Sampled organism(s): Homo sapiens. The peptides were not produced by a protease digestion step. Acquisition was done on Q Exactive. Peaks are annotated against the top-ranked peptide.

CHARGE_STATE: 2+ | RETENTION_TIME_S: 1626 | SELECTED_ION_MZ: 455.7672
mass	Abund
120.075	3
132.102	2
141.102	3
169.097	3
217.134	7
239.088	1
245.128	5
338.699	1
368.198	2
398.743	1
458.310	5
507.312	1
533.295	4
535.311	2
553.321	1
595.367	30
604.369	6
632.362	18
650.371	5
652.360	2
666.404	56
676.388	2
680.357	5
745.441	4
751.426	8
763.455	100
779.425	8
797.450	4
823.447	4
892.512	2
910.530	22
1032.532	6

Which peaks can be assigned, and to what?
y1 at 132.102 | y4 at 458.310 | y5 at 595.367 | y6 at 666.404 | y7 at 763.455 | b2 at 245.128 | b6 at 680.357 | b7 at 779.425 | a2 at 217.134 | precursor at 910.530 | int PA-CO at 141.102 | int PA at 169.097 | int PAHRA at 533.295 | int PAHRAV at 632.362

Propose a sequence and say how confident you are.
FPAHRAVL, very high

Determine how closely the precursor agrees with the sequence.
The deviation from the calculated m/z of 455.7665 is +1.5 ppm.

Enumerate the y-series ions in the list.
y1, y4, y5, y6 and y7.